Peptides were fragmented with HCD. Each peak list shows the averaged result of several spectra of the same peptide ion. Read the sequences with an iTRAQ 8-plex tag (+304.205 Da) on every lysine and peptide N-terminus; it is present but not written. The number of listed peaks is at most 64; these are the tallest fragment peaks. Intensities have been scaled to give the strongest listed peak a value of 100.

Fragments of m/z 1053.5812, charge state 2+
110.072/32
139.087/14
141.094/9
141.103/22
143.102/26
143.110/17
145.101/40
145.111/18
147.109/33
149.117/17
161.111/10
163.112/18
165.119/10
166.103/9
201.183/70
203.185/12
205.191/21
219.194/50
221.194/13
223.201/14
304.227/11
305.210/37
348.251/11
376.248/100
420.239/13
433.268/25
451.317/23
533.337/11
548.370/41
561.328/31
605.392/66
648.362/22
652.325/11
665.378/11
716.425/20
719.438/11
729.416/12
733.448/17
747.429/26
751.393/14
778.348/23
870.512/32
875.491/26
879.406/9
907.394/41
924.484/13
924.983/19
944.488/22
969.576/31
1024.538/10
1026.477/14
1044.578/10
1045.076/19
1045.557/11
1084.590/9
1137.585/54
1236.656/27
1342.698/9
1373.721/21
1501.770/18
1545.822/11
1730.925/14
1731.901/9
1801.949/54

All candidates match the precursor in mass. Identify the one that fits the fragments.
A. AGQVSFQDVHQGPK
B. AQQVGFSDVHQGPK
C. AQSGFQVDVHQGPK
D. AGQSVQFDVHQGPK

Option D.

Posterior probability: 99%
Labelled peaks:
m/z 110.072: H immonium
m/z 305.210: intact tag
m/z 348.251: a1
m/z 376.248: b1
m/z 433.268: b2
m/z 451.317: y1
m/z 533.337: a3
m/z 548.370: y2
m/z 561.328: b3
m/z 605.392: y3
m/z 648.362: b4
m/z 716.425: y4-NH3
m/z 719.438: a5
m/z 729.416: b5-H2O
m/z 733.448: y4
m/z 747.429: b5
m/z 751.393: b11^2
m/z 870.512: y5
m/z 875.491: b6
m/z 969.576: y6
m/z 1044.578: parent-H2O^2
m/z 1045.076: parent-NH3^2
m/z 1084.590: y7
m/z 1137.585: b8
m/z 1236.656: b9
m/z 1342.698: y9-NH3
m/z 1373.721: b10
m/z 1501.770: b11
m/z 1545.822: y11
m/z 1730.925: y13
m/z 1731.901: y13 isotope